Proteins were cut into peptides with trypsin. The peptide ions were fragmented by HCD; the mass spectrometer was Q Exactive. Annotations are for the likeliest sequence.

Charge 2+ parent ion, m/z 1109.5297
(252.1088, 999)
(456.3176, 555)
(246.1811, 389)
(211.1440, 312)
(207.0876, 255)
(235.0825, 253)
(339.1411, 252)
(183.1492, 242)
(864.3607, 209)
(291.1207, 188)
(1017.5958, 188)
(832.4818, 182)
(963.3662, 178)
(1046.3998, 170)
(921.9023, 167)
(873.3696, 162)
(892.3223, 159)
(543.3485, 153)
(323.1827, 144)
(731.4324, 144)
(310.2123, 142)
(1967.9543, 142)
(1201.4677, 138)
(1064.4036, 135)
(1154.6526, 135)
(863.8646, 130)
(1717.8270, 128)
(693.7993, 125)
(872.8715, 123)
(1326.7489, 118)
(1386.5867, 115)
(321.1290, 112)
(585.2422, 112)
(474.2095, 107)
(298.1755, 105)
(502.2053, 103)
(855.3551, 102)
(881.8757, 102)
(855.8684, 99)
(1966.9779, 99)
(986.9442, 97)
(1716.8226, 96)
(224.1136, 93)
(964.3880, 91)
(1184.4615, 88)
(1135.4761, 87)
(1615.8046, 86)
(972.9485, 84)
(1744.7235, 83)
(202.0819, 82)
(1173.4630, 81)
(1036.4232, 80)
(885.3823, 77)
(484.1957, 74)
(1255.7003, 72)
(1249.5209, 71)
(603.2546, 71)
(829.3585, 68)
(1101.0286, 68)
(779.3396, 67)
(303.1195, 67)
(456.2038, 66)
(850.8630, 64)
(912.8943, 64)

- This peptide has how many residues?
  It contains 19 residues.

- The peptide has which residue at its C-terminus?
  Lysine, symbol K.

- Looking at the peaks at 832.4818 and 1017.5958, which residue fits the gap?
  For a gap of 185.1140, the match is lysine (K) with carbamidomethylation, with residue mass 185.1164.

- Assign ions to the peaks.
  183.15: internal-PI-CO
202.08: internal-NS
211.14: internal-PI
224.11: a2
235.08: b2-NH3
246.18: y2
252.11: b2
298.18: internal-SPI
310.21: internal-PIV
321.13: b3-H2O
323.18: internal-HK[+57.0215]
339.14: b3
456.32: y4
474.21: a4
484.20: b4-H2O
502.21: b4
543.35: y5
585.24: b5-H2O
603.25: b5
693.80: b11^2+
731.43: y7
829.36: b14-H2O^2+
832.48: y8
872.87: b15-H2O^2+
873.37: b15-NH3^2+
881.88: b15^2+
892.32: b7
963.37: b8
986.94: b17^2+
1017.60: y9
1046.40: b9-H2O
1064.40: b9
1101.03: p-NH3^2+
1154.65: y10
1201.47: b10
1255.70: y11
1326.75: y12
1386.59: b11
1615.80: y14
1744.72: b15-H2O
1966.98: y17

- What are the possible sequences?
  HNSYTC[+57.0215]EATHK[+57.0215]TSTSPIVK - good, 90%